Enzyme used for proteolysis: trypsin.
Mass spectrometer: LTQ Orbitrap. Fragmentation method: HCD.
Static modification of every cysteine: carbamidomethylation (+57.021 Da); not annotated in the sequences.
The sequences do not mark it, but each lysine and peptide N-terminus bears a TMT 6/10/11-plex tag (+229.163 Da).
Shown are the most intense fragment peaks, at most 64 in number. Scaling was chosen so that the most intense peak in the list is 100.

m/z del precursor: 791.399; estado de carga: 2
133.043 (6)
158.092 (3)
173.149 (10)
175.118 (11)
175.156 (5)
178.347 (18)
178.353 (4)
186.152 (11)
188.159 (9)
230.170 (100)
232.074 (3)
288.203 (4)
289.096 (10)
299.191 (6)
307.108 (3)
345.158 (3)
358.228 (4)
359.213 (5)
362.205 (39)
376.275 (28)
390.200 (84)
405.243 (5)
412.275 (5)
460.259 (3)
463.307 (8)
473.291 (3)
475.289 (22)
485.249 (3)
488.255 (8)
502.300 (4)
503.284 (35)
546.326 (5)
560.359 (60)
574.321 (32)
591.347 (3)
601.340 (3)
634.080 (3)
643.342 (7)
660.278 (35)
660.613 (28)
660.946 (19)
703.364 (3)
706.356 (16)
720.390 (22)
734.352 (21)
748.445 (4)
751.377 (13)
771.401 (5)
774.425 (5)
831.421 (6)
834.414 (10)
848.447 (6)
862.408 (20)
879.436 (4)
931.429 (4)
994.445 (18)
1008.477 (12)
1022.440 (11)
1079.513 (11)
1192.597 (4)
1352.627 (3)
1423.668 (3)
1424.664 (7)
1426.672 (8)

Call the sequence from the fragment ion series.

The precursor's neutral mass is 1580.783 Da, given m/z 791.399 and charge 2+.

In the y series, reading runs from the C-terminus and begins at water plus a proton (19.018):
y1 376.275: +357.257 = K(+229.16)
y2 463.307: +87.032 = S
y3 560.359: +97.052 = P
y4 720.390: +160.031 = C(+57.02)
y5 848.447: +128.057 = Q
y6 1008.477: +160.030 = C(+57.02)
y7 1079.513: +71.036 = A
y8 1192.597: +113.084 = L/I
From the final y ion to the full peptide (MH+): 389.19 = C(+57.02) with the terminal +229.16

b ladder from the N-terminus, baseline proton = 1.007:
b1 390.200: +389.193 = C(+57.02) with the terminal +229.16
b2 503.284: +113.084 = L/I
b3 574.321: +71.037 = A
b4 734.352: +160.031 = C(+57.02)
b5 862.408: +128.056 = Q
b6 1022.440: +160.032 = C(+57.02)
From the final b ion to the whole peptide (MH+ minus water): 541.34 = a gap (residues unknown)

The peptide comes out as CIACQCPSK, calculated mass 1580.788 Da. Caveat: nothing in these steps tells L from I.

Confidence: 99%
Matched peaks: {"immonium C(cam)": 133.043, "cleaved tag": 230.170, "int. AC": 232.074, "int. CQ": 289.096, "int. IAC": 345.158, "a1": 362.205, "y1": 376.275, "b1": 390.200, "y2": 463.307, "a2": 475.289, "b2": 503.284, "a3": 546.326, "y3": 560.359, "b3": 574.321, "y4-NH3": 703.364, "a4": 706.356, "y4": 720.390, "b4": 734.352, "y5-NH3": 831.421, "a5": 834.414, "y5": 848.447, "b5": 862.408, "a6": 994.445, "y6": 1008.477, "b6": 1022.440, "y7": 1079.513, "y8": 1192.597}